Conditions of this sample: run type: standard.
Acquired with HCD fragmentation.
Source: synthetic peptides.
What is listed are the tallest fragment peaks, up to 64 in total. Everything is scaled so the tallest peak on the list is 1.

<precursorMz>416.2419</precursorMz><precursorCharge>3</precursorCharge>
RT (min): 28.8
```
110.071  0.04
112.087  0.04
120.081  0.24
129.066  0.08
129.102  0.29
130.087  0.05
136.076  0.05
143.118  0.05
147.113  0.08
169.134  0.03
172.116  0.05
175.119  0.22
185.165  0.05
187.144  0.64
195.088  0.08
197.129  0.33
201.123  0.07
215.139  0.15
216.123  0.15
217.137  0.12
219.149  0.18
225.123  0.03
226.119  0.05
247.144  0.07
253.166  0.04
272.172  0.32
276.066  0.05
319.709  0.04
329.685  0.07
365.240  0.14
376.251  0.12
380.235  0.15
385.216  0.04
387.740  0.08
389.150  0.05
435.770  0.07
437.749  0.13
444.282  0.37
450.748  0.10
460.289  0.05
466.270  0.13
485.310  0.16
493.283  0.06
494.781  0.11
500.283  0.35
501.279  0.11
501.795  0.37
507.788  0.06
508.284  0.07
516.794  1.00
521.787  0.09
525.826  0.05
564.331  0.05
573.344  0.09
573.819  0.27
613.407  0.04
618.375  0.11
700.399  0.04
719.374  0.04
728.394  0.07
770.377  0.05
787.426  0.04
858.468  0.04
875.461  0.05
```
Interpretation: TLTSDRLTLAR [confident]
Modifications: none | Elemental formula: C52H95N17O18 | Theoretical neutral mass: 1245.7041 Da | Matched intensity: 35% | Bonds covered: 5 of 10 | Precursor neutral mass: 1245.704 Da
Assigned peaks: y9^2+ = 516.794, a2 = 187.144, b2-H2O = 197.129, y1 = 175.119, b2 = 215.139, y6^2+ = 365.240, y8^2+ = 466.270, y9-NH3^2+ = 508.284, y9-H2O^2+ = 507.788, y4 = 460.289, y10-H2O^2+ = 564.331, imm. R-NH3 = 112.087, b7 = 787.426